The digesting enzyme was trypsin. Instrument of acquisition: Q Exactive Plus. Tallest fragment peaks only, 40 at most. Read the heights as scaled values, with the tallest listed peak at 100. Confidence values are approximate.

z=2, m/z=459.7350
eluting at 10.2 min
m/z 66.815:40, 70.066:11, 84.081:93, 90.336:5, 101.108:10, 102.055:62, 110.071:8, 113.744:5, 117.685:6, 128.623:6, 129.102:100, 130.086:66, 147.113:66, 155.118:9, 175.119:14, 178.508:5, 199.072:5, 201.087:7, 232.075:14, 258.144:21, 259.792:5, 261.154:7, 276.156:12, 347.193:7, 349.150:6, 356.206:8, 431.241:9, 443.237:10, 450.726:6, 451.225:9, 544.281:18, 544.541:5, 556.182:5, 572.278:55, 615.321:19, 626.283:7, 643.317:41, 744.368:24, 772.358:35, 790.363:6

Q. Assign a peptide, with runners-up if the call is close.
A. RAQSEAEK
P(correct): 99%

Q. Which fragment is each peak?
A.
- immonium K-NH3, 84.081
- immonium K, 101.108
- immonium E, 102.055
- y1-H2O, 129.102
- y1-NH3, 130.086
- y1, 147.113
- int. EA, 201.087
- y2-H2O, 258.144
- y2, 276.156
- y3, 347.193
- b3, 356.206
- b4, 443.237
- precursor-H2O 2+, 450.726
- precursor-NH3 2+, 451.225
- a5, 544.281
- b5, 572.278
- a6, 615.321
- b6, 643.317
- a7, 744.368
- b7, 772.358

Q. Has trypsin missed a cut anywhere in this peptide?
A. 1 missed, following R1.

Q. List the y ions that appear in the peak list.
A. y1, y2 and y3.